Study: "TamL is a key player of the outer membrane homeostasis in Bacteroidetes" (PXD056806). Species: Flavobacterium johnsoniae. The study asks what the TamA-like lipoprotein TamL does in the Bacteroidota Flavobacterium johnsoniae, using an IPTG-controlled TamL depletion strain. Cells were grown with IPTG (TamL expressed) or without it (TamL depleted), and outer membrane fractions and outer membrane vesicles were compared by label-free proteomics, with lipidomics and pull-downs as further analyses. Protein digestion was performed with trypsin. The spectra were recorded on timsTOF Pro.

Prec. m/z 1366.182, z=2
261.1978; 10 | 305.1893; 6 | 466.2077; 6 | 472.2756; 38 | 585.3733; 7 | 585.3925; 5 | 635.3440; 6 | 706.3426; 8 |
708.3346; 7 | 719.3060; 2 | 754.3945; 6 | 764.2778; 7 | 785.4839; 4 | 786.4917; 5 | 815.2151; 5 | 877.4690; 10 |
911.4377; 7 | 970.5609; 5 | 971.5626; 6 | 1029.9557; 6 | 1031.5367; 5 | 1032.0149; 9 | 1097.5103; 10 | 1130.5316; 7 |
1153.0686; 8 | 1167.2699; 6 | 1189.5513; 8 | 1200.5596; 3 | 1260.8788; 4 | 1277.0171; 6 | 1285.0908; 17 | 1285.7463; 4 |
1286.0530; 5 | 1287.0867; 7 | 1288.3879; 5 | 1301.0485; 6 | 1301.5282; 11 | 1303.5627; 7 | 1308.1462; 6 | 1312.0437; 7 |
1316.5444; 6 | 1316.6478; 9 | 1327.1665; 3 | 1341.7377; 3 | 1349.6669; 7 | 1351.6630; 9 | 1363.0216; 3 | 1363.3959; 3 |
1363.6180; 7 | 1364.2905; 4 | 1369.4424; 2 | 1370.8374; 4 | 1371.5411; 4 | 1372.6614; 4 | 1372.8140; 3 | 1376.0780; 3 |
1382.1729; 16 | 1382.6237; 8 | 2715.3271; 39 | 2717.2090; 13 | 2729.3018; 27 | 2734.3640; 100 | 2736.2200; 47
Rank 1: VTEVYNNNNGIDNNSLGQSIIPDLK (confidence 0.60)
Measured neutral mass: 2730.349 Da
Fragment assignments:
| m/z | ion |
|---|---|
| 472.2756 | y4 |
| 706.3426 | b6 |
| 785.4839 | y7 |
| 970.5609 | y9 |
| 1200.5596 | b11-H2O |
| 1308.1462 | y24-NH3^2 |
| 1316.6478 | y24^2 |